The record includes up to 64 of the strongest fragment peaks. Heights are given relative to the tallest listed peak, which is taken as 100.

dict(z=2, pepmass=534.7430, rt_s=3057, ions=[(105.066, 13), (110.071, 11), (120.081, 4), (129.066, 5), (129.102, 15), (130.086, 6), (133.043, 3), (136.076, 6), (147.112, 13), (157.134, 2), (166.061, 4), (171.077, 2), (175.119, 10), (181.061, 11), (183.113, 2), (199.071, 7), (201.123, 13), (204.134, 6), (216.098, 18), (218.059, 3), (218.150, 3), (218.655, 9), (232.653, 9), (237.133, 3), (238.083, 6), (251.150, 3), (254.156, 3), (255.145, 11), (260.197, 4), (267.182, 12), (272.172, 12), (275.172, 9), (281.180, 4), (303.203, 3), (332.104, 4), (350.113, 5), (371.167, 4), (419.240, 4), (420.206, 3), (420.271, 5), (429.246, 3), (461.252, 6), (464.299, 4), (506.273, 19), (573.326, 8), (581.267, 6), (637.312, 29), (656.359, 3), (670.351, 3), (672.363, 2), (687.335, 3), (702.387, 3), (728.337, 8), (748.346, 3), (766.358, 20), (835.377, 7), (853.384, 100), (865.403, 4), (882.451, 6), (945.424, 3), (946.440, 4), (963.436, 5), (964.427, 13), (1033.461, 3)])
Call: SQSEMSFPR [secure, 99%]
Modifications: none; Elemental formula: C44H69N13O16S; Precursor mass error: +0.8 ppm; Intensity explained: 49%; Cleavages seen: 7 of 8; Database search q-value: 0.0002; From protein: Uncharacterized protein (g.33526, A0A1B6EZ02); Observed mass: 1067.471 Da; Residues the ladder does not order: S1-Q2
Ion assignments: y7 853.384; y5 637.312; y6 766.358; y4 506.273; b2 216.098; y8-NH3 964.427; y2 272.172; y2-NH3 255.145; y1 175.119; y7-H2O 835.377; b2-NH3 199.071; y8-H2O 963.436; y3 419.240; F immonium 120.081; y6-H2O 748.346

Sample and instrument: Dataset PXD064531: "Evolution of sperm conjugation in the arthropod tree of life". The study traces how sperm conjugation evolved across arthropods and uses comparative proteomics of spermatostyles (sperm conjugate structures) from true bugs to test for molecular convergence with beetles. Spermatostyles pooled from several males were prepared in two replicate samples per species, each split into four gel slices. Experimental condition: organism: Cuerna striata; material: spermatostyles (pooled from several males); extract: SDS-PAGE gel slice, in-gel tryptic digest; fraction: gel slice 3. Digestion protease: trypsin. The measurements were made on Orbitrap Fusion Lumos.